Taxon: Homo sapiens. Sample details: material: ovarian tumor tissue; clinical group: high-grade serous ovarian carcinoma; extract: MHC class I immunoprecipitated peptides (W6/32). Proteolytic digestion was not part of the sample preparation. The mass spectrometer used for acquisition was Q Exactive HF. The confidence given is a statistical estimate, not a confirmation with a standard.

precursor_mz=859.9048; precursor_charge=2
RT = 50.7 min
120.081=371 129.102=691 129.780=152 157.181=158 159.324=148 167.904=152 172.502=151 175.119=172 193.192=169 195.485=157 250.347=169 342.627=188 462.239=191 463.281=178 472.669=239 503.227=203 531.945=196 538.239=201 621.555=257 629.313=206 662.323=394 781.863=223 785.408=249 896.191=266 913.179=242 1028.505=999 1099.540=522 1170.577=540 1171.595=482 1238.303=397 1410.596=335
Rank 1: AQDSFAAGWGVMVSHR (highly likely)
Precursor mass error: -2.6 ppm
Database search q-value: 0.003
Observed mass: 1717.795 Da
Order not shown by the fragments: A1-F5, G8-W9, G10-V11, M12-H15
Explained peaks: 120.081 [immonium F], 175.119 [y1+], 629.313 [y5+], 785.408 [y7+], 1028.505 [y9+], 1099.540 [y10+], 1170.577 [y11+]